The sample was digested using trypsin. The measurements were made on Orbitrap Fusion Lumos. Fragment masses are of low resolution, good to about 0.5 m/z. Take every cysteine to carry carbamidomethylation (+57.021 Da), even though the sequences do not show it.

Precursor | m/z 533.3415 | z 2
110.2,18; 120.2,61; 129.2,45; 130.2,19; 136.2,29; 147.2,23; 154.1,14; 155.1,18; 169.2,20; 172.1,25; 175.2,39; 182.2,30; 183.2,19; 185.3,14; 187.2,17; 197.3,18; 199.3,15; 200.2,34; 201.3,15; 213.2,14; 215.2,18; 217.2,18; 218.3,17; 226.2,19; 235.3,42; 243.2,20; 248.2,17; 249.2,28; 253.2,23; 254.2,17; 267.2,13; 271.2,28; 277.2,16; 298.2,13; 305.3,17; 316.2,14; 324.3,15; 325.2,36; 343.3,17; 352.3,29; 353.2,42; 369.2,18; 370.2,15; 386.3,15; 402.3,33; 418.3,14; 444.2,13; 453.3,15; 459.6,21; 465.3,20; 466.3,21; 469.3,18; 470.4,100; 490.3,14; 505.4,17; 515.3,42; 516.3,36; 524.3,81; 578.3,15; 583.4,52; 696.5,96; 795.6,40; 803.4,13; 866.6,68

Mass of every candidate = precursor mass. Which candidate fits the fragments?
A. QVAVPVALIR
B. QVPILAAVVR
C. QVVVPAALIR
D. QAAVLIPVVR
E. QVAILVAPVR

D, namely QAAVLIPVVR.

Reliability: 0.99
Fragment matches:
| m/z | ion |
|---|---|
| 172.1 | a2 |
| 175.2 | y1 |
| 182.2 | b2-H2O |
| 200.2 | b2 |
| 243.2 | a3 |
| 253.2 | b3-H2O |
| 271.2 | b3 |
| 352.3 | b4-H2O |
| 353.2 | b4-NH3 |
| 370.2 | b4 |
| 453.3 | y4-NH3 |
| 465.3 | b5-H2O |
| 466.3 | b5-NH3 |
| 470.4 | y4 |
| 524.3 | precursor-H2O++ |
| 578.3 | b6-H2O |
| 583.4 | y5 |
| 696.5 | y6 |
| 795.6 | y7 |
| 866.6 | y8 |